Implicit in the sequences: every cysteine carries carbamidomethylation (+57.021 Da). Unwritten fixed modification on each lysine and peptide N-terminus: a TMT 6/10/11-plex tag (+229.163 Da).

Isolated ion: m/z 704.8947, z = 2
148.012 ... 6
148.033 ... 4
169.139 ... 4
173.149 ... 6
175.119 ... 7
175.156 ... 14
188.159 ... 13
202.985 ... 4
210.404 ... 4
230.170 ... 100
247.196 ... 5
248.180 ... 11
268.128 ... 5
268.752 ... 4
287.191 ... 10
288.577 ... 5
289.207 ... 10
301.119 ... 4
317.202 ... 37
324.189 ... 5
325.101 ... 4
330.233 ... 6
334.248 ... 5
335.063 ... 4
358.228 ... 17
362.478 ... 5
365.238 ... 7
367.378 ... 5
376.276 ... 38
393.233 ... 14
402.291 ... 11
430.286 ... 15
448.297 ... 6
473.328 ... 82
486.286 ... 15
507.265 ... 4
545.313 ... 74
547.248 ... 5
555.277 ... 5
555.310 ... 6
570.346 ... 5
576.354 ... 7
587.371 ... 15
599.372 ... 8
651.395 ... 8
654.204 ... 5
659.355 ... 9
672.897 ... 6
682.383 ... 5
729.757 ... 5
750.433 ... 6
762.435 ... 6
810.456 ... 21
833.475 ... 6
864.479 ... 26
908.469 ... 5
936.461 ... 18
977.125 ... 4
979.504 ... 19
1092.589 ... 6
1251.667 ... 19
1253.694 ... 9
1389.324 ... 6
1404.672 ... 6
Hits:
  SIN(deam)NYNPK	99%
Modified residues: deamidation on N3
Precursor mass error: -1.1 ppm
Bonds covered: 7 of 7
Species: Mus musculus
Precursor neutral mass: 1407.775 Da
Residues the ladder does not order: none
Peaks accounted for: tag ion = 230.170, a1 = 289.207, b1 = 317.202, y1 = 376.276, a2 = 402.291, b2 = 430.286, y2 = 473.328, b3 = 545.313, y3-NH3 = 570.346, y3 = 587.371, b4 = 659.355, y4 = 750.433, y5 = 864.479, a6 = 908.469, b6 = 936.461, y6 = 979.504, y7 = 1092.589

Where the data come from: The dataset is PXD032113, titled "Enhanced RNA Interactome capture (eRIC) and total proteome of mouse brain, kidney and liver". The sample derives from Mus musculus. Sample conditions: strain: C57BL/6J; genotype: wild type. Cleaved with trypsin. Instrument of acquisition: Orbitrap Fusion Lumos.